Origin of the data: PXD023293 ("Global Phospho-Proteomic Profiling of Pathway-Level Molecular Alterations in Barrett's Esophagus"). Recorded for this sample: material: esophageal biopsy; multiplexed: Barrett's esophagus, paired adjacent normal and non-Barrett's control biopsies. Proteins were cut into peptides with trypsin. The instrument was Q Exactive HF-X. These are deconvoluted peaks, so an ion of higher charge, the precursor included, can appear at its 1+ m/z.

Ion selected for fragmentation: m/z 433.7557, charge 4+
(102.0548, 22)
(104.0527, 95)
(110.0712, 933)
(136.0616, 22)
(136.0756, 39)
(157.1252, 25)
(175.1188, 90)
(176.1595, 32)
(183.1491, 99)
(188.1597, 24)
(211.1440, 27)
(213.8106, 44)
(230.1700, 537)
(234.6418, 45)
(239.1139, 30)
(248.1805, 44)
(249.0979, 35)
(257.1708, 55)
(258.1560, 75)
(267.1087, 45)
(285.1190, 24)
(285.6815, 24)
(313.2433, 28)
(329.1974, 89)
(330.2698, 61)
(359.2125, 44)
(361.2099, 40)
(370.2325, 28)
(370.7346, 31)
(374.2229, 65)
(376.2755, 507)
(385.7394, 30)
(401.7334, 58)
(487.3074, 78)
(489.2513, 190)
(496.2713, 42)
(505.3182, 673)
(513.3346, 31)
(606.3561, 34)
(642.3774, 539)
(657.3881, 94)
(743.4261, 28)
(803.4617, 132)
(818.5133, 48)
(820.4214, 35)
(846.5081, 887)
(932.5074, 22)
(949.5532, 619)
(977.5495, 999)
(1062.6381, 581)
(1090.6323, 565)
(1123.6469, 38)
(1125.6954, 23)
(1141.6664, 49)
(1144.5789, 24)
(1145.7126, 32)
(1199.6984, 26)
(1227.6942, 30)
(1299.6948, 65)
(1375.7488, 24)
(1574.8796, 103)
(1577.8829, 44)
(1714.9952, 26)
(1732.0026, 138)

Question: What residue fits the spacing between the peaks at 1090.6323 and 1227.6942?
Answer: The match is histidine (H): gap 137.0619, residue mass 137.0589.

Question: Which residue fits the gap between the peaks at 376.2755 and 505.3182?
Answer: A difference of 129.0427 is observed; it matches glutamate (E), residue mass 129.0426.

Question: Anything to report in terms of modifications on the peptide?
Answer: Yes, the following: a TMT 6/10/11-plex tag on the N-terminus, a TMT 6/10/11-plex tag on K4 and a TMT 6/10/11-plex tag on K9.

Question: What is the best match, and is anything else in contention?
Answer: (tmt)-SGDK(tmt)MIHEK(tmt)
Posterior probability: 99%

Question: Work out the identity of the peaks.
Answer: 102.0548: immonium E, 104.0527: immonium M, 110.0712: immonium H, 230.1700: tag ion, 239.1139: internal HE-28, 249.0979: internal HE-18, 267.1087: internal HE, 374.2229: b2, 376.2755: y1, 487.3074: y2-18, 489.2513: b3, 505.3182: y2, 642.3774: y3, 818.5133: a4, 846.5081: b4, 949.5532: a5, 977.5495: b5, 1062.6381: a6, 1090.6323: b6, 1199.6984: a7, 1227.6942: b7, 1732.0026: parent

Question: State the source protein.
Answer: Tuftelin (TUFT1, Q9NNX1), residues 86 to 94.

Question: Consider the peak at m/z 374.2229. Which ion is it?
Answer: m/z: 374.2229 | Ion: b2 | Description: the first 2 residues (SG), charge 1+

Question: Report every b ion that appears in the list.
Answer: b2, b3, b4, b5, b6 and b7.